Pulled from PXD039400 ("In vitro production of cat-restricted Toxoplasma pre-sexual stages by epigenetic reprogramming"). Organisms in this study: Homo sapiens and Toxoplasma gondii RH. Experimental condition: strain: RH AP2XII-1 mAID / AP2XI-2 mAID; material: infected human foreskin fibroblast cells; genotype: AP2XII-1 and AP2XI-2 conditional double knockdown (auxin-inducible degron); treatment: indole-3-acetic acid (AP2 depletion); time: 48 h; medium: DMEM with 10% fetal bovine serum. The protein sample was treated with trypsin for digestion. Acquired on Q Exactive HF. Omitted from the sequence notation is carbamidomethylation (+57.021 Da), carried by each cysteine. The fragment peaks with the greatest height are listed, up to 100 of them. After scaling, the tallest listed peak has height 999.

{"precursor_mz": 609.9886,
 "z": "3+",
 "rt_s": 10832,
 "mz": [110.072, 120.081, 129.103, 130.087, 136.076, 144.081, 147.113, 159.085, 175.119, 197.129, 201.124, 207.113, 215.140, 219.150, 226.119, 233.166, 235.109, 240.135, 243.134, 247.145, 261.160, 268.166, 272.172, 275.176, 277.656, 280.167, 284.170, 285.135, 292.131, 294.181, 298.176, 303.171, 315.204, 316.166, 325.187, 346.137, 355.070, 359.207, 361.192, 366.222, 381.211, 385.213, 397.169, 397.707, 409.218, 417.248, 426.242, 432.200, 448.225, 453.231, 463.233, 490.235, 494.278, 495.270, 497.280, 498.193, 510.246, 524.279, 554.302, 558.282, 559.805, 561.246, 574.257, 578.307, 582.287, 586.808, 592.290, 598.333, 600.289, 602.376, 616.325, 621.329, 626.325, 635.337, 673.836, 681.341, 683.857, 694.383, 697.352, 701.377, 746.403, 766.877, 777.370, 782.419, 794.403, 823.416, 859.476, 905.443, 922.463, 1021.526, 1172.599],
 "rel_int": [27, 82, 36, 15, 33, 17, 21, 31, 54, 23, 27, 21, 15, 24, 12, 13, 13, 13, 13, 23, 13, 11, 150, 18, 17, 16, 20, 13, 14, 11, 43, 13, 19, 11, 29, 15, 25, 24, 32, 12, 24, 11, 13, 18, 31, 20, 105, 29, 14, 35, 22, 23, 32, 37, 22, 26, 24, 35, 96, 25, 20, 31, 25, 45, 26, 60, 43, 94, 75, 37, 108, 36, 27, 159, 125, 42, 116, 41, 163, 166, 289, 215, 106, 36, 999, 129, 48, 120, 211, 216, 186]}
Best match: VFNTPPPSELPAFFHK - 0.99
Modifications: none
Formula: C89H126N20O22
Mass error: +4.6 ppm
Intensity explained: 24%
Bond coverage: 10 of 15
Species: Toxoplasma gondii
Precursor neutral mass: 1826.944 Da
Order not shown by the fragments: V1-F2, P7-E9, P11-A12
Marked peaks:
- y(6)+, 746.40
- y(10)+, 1172.60
- y(11)++, 635.34
- y(12)++, 683.86
- immonium F, 120.08
- int(PAFFH), 600.29
- y(10)++, 586.81
- y(7)+, 859.48
- y(4)+, 578.31
- y(1)-H2O+, 129.10
- b(3)+, 361.19
- int(FFH), 432.20
- y(11)-H2O++, 626.33
- immonium H, 110.07
- a(2)+, 219.15
- b(2)+, 247.15
- int(PAFF), 463.23
- y(1)+, 147.11
- y(2)+, 284.17
- y(1)-NH3+, 130.09
- int(PAF), 316.17